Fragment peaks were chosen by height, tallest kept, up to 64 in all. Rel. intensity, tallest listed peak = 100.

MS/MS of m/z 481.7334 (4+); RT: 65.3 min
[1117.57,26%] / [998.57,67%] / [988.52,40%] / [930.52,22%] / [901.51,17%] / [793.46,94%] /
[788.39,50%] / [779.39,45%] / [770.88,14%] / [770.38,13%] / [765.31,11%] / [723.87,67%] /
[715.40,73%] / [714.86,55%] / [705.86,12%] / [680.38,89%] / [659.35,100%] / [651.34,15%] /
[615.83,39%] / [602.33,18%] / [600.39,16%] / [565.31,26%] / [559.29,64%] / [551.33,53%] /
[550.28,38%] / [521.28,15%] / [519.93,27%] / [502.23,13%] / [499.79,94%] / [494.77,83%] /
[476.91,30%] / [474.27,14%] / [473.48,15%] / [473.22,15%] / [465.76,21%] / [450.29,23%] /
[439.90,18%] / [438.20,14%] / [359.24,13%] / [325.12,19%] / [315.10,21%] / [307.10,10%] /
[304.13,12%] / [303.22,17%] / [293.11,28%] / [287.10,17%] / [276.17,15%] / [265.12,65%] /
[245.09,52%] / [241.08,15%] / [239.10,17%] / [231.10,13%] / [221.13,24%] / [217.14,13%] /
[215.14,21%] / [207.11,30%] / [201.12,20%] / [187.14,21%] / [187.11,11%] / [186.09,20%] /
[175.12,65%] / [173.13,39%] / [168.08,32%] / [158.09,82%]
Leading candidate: none found
Measured neutral mass: 1922.904 Da

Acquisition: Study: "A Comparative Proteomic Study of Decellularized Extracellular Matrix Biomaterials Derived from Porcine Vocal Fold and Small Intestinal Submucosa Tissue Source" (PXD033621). Taxon: Sus scrofa. Sample conditions: material: vocal fold; treatment: decellularized. The protease used was trypsin. Data were collected on Orbitrap Fusion.